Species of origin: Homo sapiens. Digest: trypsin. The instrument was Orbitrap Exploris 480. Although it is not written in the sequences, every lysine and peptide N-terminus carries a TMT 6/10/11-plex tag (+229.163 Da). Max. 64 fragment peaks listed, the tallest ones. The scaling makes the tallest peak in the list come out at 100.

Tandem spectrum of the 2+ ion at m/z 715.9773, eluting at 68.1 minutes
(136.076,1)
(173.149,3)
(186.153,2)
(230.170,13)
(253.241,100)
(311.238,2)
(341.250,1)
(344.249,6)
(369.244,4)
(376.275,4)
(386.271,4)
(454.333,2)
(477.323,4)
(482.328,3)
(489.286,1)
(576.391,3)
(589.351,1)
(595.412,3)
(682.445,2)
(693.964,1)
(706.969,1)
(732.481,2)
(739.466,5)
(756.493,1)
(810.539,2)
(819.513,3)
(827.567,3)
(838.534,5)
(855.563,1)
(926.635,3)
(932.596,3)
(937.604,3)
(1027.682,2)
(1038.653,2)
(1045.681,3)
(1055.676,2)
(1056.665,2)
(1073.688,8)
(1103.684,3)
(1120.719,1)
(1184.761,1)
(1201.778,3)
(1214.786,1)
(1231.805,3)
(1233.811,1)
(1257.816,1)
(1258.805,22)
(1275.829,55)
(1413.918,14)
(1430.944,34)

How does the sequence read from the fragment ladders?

A precursor at m/z 715.9773 with charge 2+ means a neutral mass of 1429.940 Da.

Reading the y ions from the C-terminus, with water plus a proton (19.018) as the start:
y1 376.275: +357.257 = K(+229.16)
y2 477.323: +101.048 = T
y3 576.391: +99.068 = V
y ion 732.481: +156.090 = possibly R, or G + V
y ion 819.513: +87.032 = S
y ion 932.596: +113.083 = L/I
y ion 1045.681: +113.085 = L/I
Going from the last y ion to the whole peptide (MH+): 385.27 = R with the terminal +229.16

b ladder (N-terminus first), start = proton (1.007):
b1 386.271: +385.264 = R with the terminal +229.16
b ion 756.493: +370.222 = a gap (residues unknown)
b ion 855.563: +99.070 = V
b ion 1055.676: +200.113 = possibly L/I + S, or T + V
Mass difference, last b ion to MH+ minus H2O: 357.26 = K(+229.16)

Given the precursor mass, the b ion at 756.493 and the y ion at 732.481 break bonds that are 57.02 apart: G

matched_peptide = RILSGVVTK; calculated_mass = 1429.939 Da. Note that the steps do not separate L from I.

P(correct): 0.99
Annotated peaks: {"230.170": "intact tag", "376.275": "y1", "386.271": "b1", "477.323": "y2", "482.328": "b2-NH3", "576.391": "y3", "595.412": "b3-NH3", "682.445": "b4-NH3", "706.969": "p-H2O++", "732.481": "y5", "739.466": "b5-NH3", "756.493": "b5", "819.513": "y6", "827.567": "a6", "838.534": "b6-NH3", "855.563": "b6", "932.596": "y7", "937.604": "b7-NH3", "1027.682": "a8", "1038.653": "b8-NH3", "1045.681": "y8", "1055.676": "b8", "1430.944": "p"}